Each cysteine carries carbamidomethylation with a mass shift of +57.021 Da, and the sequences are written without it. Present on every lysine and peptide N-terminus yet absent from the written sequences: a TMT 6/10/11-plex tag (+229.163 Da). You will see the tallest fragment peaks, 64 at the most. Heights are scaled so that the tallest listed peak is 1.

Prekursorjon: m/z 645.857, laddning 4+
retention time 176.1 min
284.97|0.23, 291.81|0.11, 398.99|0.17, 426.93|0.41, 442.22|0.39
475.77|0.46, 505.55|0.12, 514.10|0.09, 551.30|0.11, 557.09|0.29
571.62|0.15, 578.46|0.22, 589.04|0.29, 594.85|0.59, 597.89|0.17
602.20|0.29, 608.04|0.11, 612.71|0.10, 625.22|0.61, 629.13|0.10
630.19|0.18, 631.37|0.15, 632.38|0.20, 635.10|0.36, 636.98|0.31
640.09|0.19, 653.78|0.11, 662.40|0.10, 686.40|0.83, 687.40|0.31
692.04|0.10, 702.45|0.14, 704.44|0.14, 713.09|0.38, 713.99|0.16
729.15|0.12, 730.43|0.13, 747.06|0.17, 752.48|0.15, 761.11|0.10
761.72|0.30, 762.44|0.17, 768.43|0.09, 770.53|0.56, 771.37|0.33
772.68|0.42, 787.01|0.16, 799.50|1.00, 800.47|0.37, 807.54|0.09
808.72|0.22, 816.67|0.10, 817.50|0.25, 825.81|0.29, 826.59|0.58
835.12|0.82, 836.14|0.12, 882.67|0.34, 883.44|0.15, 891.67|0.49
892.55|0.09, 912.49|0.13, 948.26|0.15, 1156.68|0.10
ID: LVPFLLEDTENLDRNPGRPR
Confidence: 99%
Elemental formula: C111[13C]4H187N32[15N]O34
Matched intensity: 48%
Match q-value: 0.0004
Peak assignments:
284.97|0.23 <?>, 291.81|0.11 <y5²⁺>, 398.99|0.17 <y10³⁺>, 426.93|0.41 <y7²⁺>, 442.22|0.39 <b2>
475.77|0.46 <y12³⁺>, 505.55|0.12 <?>, 514.10|0.09 <y13³⁺>, 551.30|0.11 <?>, 557.09|0.29 <y14³⁺>
571.62|0.15 <?>, 578.46|0.22 <?>, 589.04|0.29 <?>, 594.85|0.59 <y15³⁺>, 597.89|0.17 <y10²⁺>
602.20|0.29 <?>, 608.04|0.11 <?>, 612.71|0.10 <?>, 625.22|0.61 <?>, 629.13|0.10 <?>
630.19|0.18 <?>, 631.37|0.15 <?>, 632.38|0.20 <?>, 635.10|0.36 <?>, 636.98|0.31 <?>
640.09|0.19 <?>, 653.78|0.11 <?>, 662.40|0.10 <y11²⁺>, 686.40|0.83 <b4>, 687.40|0.31 <b4 13C>
692.04|0.10 <?>, 702.45|0.14 <?>, 704.44|0.14 <?>, 713.09|0.38 <y12²⁺>, 713.99|0.16 <?>
729.15|0.12 <?>, 730.43|0.13 <?>, 747.06|0.17 <?>, 752.48|0.15 <?>, 761.11|0.10 <?>
761.72|0.30 <?>, 762.44|0.17 <?>, 768.43|0.09 <?>, 770.53|0.56 <y13²⁺>, 771.37|0.33 <?>
772.68|0.42 <?>, 787.01|0.16 <?>, 799.50|1.00 <b5>, 800.47|0.37 <b5 13C>, 807.54|0.09 <b12²⁺>
808.72|0.22 <?>, 816.67|0.10 <?>, 817.50|0.25 <?>, 825.81|0.29 <?>, 826.59|0.58 <?>
835.12|0.82 <y14²⁺>, 836.14|0.12 <?>, 882.67|0.34 <?>, 883.44|0.15 <?>, 891.67|0.49 <y15²⁺>
892.55|0.09 <?>, 912.49|0.13 <b6>, 948.26|0.15 <y16²⁺>, 1156.68|0.10 <b8>

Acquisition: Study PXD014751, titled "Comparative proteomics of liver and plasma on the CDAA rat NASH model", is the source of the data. The biological material was derived from Rattus norvegicus. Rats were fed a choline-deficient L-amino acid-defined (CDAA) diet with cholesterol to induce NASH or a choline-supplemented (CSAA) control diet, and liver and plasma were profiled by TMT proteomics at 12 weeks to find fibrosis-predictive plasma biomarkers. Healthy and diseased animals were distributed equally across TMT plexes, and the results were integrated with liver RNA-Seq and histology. Conditions of this sample: strain: Han Wistar (RjHan:WI); time: 12 weeks on diet; diet: CDAA and CSAA animals mixed in one TMT plex. Enzyme: trypsin. Acquired on Orbitrap Fusion Lumos with CID. Fragment masses are of low resolution, good to about 0.5 m/z.